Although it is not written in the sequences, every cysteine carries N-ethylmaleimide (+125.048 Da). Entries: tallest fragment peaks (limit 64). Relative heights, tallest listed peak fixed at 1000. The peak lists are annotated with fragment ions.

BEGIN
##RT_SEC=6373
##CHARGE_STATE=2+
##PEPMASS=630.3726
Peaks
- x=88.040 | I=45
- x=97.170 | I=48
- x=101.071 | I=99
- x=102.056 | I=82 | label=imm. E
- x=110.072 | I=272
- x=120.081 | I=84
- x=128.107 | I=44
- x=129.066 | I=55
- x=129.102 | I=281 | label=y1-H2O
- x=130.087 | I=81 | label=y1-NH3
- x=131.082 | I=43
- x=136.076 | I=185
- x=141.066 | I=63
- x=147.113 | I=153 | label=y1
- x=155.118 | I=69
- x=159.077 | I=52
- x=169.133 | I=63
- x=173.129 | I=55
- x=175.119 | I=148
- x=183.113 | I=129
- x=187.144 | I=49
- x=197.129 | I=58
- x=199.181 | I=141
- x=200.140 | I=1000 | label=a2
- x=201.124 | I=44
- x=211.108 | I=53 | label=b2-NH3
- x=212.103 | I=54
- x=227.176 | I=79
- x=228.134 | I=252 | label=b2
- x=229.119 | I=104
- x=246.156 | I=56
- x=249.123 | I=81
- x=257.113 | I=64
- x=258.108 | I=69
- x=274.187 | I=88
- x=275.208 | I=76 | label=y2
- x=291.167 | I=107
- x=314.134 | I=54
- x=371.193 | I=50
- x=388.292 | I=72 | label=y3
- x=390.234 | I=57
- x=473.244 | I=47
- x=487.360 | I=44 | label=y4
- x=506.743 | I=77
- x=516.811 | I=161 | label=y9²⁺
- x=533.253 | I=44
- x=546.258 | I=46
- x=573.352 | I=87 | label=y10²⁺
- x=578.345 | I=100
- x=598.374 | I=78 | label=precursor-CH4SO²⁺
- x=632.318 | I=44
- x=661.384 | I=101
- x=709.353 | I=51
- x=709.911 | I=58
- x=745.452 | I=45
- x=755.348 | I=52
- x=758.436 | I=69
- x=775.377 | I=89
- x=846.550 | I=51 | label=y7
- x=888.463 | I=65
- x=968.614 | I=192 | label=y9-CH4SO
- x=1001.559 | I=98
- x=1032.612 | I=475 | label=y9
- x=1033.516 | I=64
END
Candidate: NIGEM[+15.9949]VLVLKK
Assignment confidence: secure
Error: -1.0 ppm | Share of listed intensity explained: 46% | Backbone bonds with an ion: 7 of 10 | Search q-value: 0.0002 | Residues the ladder does not order: G3-E4, M5-L7

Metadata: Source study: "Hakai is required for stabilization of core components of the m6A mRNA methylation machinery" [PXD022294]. In terms of species, the sample is from Drosophila melanogaster. Conditions of this sample: strain: S2R+; material: cells; genotype: control knockdown (lacZ dsRNA). Cleavage enzyme: trypsin. Instrument and fragmentation method: Q Exactive Plus, HCD.